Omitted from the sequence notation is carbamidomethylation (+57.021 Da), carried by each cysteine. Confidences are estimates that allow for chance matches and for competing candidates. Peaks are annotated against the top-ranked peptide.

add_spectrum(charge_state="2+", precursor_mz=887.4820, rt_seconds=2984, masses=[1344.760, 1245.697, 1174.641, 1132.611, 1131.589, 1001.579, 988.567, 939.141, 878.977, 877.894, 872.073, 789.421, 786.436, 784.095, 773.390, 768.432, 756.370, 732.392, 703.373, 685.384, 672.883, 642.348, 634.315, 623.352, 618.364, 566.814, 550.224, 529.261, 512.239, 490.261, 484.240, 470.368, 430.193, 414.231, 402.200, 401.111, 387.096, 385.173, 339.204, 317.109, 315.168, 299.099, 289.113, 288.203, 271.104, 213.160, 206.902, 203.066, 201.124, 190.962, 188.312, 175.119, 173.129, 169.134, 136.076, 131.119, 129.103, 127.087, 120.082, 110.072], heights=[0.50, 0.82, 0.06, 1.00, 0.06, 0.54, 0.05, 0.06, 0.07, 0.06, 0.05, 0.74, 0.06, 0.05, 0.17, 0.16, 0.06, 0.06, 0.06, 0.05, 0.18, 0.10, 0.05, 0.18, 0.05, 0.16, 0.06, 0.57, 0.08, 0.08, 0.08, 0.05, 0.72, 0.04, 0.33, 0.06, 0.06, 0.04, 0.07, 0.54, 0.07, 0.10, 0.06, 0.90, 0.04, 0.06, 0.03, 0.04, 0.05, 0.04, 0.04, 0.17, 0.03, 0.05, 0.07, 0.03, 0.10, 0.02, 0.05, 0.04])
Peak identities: 1132.611 (y10), 288.203 (y2), 1245.697 (y11), 789.421 (y7), 430.193 (b4), 529.261 (b5), 317.109 (b3), 1001.579 (y9), 1344.760 (y12), 402.200 (a4), 672.883 (y12²⁺), 623.352 (y11²⁺), 773.390 (b7), 175.119 (y1), 566.814 (y10²⁺), 642.348 (b6), 299.099 (b3-H2O), 490.261 (y4), 512.239 (b5-NH3), 878.977 (prec-NH3²⁺), 315.168 (int. SNI), 756.370 (b7-NH3), 289.113 (a3), 732.392 (y6), 213.160 (int. IV), 618.364 (y5), 203.066 (b2)
Sequence: DSNIVIMLVGNKSDLR (confidence 99%)
Chemical formula: C75H132N22O25S; Calculated monoisotopic mass: 1772.9455 Da; Mass error: +2.2 ppm; Order not fixed by the main ion series: D1-S2, L8-V9, S13-D14

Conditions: This one is from Homo sapiens. The fragments were produced by HCD.